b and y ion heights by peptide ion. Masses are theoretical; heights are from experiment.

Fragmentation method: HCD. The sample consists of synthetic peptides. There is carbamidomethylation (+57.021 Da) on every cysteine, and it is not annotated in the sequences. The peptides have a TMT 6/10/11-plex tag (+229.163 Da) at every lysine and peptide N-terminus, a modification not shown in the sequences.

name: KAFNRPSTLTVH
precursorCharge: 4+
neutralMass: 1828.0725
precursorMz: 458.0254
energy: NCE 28
mz: [156.077, 359.231, 491.970, 525.652, 558.675, 787.975]
height: [1000, 83, 83, 750, 750, 333]
annotation: ["y1", "b5+++", "b9+++", "b10+++", "b11+++", "b10++"]

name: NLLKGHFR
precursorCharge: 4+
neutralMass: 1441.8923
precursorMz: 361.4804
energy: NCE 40
mz: [175.119, 230.127, 322.187, 344.213, 437.266, 457.297, 459.246, 464.323, 492.834, 493.809, 516.268, 570.381]
height: [310, 60, 190, 1000, 90, 280, 50, 30, 10, 20, 100, 20]
annotation: ["y1", "y3++", "y2", "b1", "y5++", "b2", "y3", "b4++", "b5++", "y6++", "y4", "b3"]

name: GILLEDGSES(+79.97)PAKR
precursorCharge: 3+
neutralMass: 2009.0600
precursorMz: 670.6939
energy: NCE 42
mz: [175.119, 266.692, 287.192, 302.211, 350.737, 400.276, 513.360, 532.377, 570.784, 626.444, 700.467, 755.486, 870.513, 927.535, 1014.567]
height: [510, 80, 380, 20, 1000, 680, 750, 30, 50, 340, 60, 160, 350, 70, 50]
annotation: ["y1", "y2++", "b1", "y3++", "y4++", "b2", "b3", "y2", "y8++", "b4", "y4", "b5", "b6", "b7", "b8"]

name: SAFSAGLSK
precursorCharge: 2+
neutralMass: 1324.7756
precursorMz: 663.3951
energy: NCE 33
mz: [317.202, 376.276, 388.239, 463.308, 535.308, 576.392, 622.340, 633.413, 693.377, 704.450, 750.398, 791.482, 863.482, 938.551, 950.514, 1009.588]
height: [840, 590, 1000, 820, 760, 200, 530, 770, 390, 430, 280, 520, 270, 320, 120, 240]
annotation: ["b1", "y1", "b2", "y2", "b3", "y3", "b4", "y4", "b5", "y5", "b6", "y6", "b7", "y7", "b8", "y8"]

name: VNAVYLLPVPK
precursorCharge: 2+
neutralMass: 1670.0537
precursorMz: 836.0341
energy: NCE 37
mz: [329.239, 376.276, 443.282, 473.328, 514.319, 572.397, 613.387, 669.450, 776.450, 782.534, 889.534, 895.618, 1002.619, 1058.681, 1198.740]
height: [110, 50, 110, 1000, 220, 30, 290, 340, 340, 80, 340, 30, 250, 40, 30]
annotation: ["b1", "y1", "b2", "y2", "b3", "y3", "b4", "y4", "b5", "y5", "b6", "y6", "b7", "y7", "b9"]

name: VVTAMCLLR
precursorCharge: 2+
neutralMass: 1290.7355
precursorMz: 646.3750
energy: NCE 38
mz: [175.119, 288.203, 329.239, 401.287, 428.307, 529.355, 561.318, 600.392, 692.358, 731.432, 763.395, 864.443, 891.463, 963.511, 1004.547, 1117.631]
height: [1000, 70, 820, 60, 330, 200, 30, 470, 90, 460, 140, 420, 560, 710, 220, 130]
annotation: ["y1", "y2", "b1", "y3", "b2", "b3", "y4", "b4", "y5", "b5", "y6", "y7", "b6", "y8", "b7", "b8"]

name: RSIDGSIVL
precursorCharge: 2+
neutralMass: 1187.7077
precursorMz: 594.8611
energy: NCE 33
mz: [132.102, 231.170, 351.211, 379.722, 386.271, 423.238, 473.303, 479.780, 529.314, 701.414, 845.468, 958.552, 1057.620]
height: [70, 270, 700, 30, 10, 290, 30, 890, 1000, 80, 120, 230, 40]
annotation: ["y1", "y2", "b4++", "b5++", "b1", "b6++", "b2", "b7++", "b8++", "b4", "b6", "b7", "b8"]

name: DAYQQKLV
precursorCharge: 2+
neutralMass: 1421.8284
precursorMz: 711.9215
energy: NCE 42
mz: [231.170, 345.197, 416.234, 579.298, 588.428, 596.840, 653.382, 707.356, 716.487, 835.415, 844.545, 1078.646]
height: [70, 1000, 670, 610, 360, 460, 100, 560, 210, 380, 130, 120]
annotation: ["y2", "b1", "b2", "b3", "y3", "b6++", "b7++", "b4", "y4", "b5", "y5", "y7"]

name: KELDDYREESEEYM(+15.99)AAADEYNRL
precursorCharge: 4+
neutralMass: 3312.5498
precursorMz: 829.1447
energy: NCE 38
mz: [132.102, 288.203, 294.218, 358.739, 402.246, 415.281, 460.263, 472.794, 503.277, 530.308, 546.291, 565.309, 575.302, 587.428, 611.840, 618.316, 661.330, 689.890, 694.352, 715.684, 716.471, 754.411, 764.696, 788.375, 809.379, 818.933, 880.416, 926.970, 944.582, 951.453, 991.491, 1022.490, 1059.609, 1073.023]
height: [40, 30, 40, 150, 110, 60, 40, 280, 40, 710, 90, 280, 70, 110, 50, 270, 1000, 40, 710, 640, 30, 40, 380, 80, 500, 60, 650, 230, 100, 420, 740, 350, 260, 240]
annotation: ["y1", "y2", "b1++", "b2++", "y3", "b3++", "b7+++", "b4++", "b8+++", "b5++", "b9+++", "y4", "b10+++", "b1", "b6++", "b11+++", "b12+++", "b7++", "y5", "b13+++", "b2", "b8++", "b14+++", "b15+++", "y6", "b9++", "y7", "b11++", "b4", "y8", "b12++", "y9", "b5", "b13++"]

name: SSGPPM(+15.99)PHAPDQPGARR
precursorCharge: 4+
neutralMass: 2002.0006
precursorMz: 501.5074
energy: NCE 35
mz: [175.119, 278.669, 317.202, 342.699, 368.860, 400.212, 401.211, 404.234, 448.738, 459.279, 461.256, 484.257, 518.758, 552.786, 554.276, 556.331, 558.308, 601.313, 655.361, 660.316, 674.831, 684.390, 723.357, 724.346, 802.397, 896.470, 967.507]
height: [150, 80, 20, 290, 80, 20, 140, 50, 210, 30, 1000, 280, 50, 150, 30, 60, 60, 510, 20, 70, 20, 120, 40, 20, 130, 70, 30]
annotation: ["y1", "y5++", "b1", "y6++", "y10+++", "y7++", "y11+++", "b2", "y8++", "y4", "b3", "y9++", "b8++", "y10++", "b9++", "y5", "b4", "y11++", "b5", "b11++", "y12++", "y6", "y13++", "b12++", "b6", "y8", "y9"]

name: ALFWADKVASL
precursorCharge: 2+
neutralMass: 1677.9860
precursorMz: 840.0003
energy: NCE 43
mz: [219.134, 301.207, 414.291, 561.360, 645.884, 695.418, 730.937, 746.497, 747.439, 774.453, 818.476, 861.524, 932.561, 933.503, 1118.641, 1265.709, 1378.793]
height: [20, 1000, 790, 600, 180, 70, 20, 190, 180, 20, 110, 70, 80, 290, 60, 20, 20]
annotation: ["y2", "b1", "b2", "b3", "b7++", "b8++", "b9++", "y5", "b4", "b10++", "b5", "y6", "y7", "b6", "y8", "y9", "y10"]

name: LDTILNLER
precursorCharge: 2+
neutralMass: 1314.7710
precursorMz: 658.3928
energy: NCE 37
mz: [175.119, 304.162, 343.254, 417.246, 458.281, 531.289, 559.329, 672.413, 757.457, 785.497, 858.504, 899.540, 973.531, 1012.624, 1141.667]
height: [1000, 70, 230, 70, 630, 60, 400, 760, 100, 450, 640, 550, 330, 130, 200]
annotation: ["y1", "y2", "b1", "y3", "b2", "y4", "b3", "b4", "y6", "b5", "y7", "b6", "y8", "b7", "b8"]

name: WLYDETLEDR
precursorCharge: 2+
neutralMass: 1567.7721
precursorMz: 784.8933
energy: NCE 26
mz: [175.119, 290.146, 416.250, 419.188, 529.334, 532.273, 633.320, 692.397, 762.363, 807.424, 877.390, 936.466, 1037.514, 1040.453, 1150.598, 1153.537, 1279.641, 1394.668]
height: [1000, 710, 490, 40, 350, 40, 270, 200, 880, 940, 170, 350, 230, 380, 170, 520, 500, 690]
annotation: ["y1", "y2", "b1", "y3", "b2", "y4", "y5", "b3", "y6", "b4", "y7", "b5", "b6", "y8", "b7", "y9", "b8", "b9"]

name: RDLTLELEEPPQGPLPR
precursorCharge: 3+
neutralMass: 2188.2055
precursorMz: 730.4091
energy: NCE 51
mz: [175.119, 193.639, 251.153, 272.172, 307.695, 358.219, 382.724, 385.256, 386.271, 414.761, 479.282, 482.309, 501.298, 535.824, 539.330, 600.345, 614.382, 667.389, 715.430, 764.441, 828.514, 861.494, 957.557, 1070.641]
height: [510, 177, 1000, 608, 118, 392, 39, 39, 333, 274, 647, 255, 353, 78, 588, 78, 98, 255, 216, 471, 137, 294, 274, 20]
annotation: ["y1", "b1++", "b2++", "y2", "b3++", "b4++", "y7++", "y3", "b1", "b5++", "b6++", "y4", "b2", "b7++", "y5", "b8++", "b3", "y6", "b4", "y7", "b5", "y8", "b6", "b7"]